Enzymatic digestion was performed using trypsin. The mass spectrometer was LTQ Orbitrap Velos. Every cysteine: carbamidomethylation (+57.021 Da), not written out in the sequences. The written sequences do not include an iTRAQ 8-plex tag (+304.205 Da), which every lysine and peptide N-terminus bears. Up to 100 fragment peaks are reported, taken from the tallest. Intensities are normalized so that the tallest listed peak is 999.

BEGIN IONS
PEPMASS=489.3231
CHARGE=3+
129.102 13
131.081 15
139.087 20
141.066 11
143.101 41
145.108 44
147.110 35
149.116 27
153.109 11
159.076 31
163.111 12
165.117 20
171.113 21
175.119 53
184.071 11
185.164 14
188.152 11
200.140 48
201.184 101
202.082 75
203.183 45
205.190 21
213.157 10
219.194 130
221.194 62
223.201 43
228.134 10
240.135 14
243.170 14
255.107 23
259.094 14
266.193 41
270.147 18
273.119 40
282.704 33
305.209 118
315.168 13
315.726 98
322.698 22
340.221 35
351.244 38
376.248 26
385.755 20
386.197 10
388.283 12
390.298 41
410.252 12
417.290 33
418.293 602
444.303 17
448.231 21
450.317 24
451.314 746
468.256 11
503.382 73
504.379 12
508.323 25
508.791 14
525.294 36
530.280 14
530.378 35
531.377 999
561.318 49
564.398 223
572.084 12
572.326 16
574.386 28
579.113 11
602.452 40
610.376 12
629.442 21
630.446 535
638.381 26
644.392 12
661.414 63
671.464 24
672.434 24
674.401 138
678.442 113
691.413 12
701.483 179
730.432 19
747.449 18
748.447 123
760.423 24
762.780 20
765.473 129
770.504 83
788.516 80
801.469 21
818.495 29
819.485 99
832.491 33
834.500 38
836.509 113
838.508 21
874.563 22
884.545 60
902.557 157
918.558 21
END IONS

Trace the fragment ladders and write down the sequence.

In neutral form, the 3+ precursor at m/z 489.3231 has a mass of 1464.947 Da.

With water plus a proton (19.018) as the starting point, the y ladder from the C-terminus reads:
y1 451.314: +432.296 = K(+304.21)
y2 564.398: +113.084 = L/I
y3 678.442: +114.044 = N
y4 765.473: +87.031 = S
y5 836.509: +71.036 = A
From the last y ion up to MH+: 629.45 = residues not identified by this step

b fragments, read from the N-terminus, starting with one proton (1.007):
b1 418.293: +417.286 = L/I with the terminal +304.21
b2 531.377: +113.084 = L/I
b3 630.446: +99.069 = V
b4 701.483: +71.037 = A
b5 788.516: +87.033 = S
b6 902.557: +114.041 = N
What is left from the last b ion to MH+ less water: 545.39 = a gap that fits K(+304.21) + L/I (order open)

The matching sequence is LLVASNLK, which has a calculated mass of 1464.949 Da. The steps do not tell L from I, so the letters chosen there are not shown by the ladders.

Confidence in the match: 99%
Marked peaks: 131.081: int AS-CO, 141.066: int AS-H2O, 159.076: int AS, 171.113: int VA, 184.071: int SN-H2O, 185.164: int LV-CO, 200.140: int NL-CO, 202.082: int SN, 213.157: int LV, 228.134: int NL, 255.107: int ASN-H2O, 273.119: int ASN, 282.704: y2 2+, 305.209: whole tag, 390.298: a1, 418.293: b1, 451.314: y1, 503.382: a2, 531.377: b2, 564.398: y2, 602.452: a3, 630.446: b3, 661.414: y3-NH3, 678.442: y3, 701.483: b4, 748.447: y4-NH3, 765.473: y4, 770.504: b5-H2O, 788.516: b5, 818.495: y5-H2O, 819.485: y5-NH3, 836.509: y5, 874.563: a6, 884.545: b6-H2O, 902.557: b6, 918.558: y6-NH3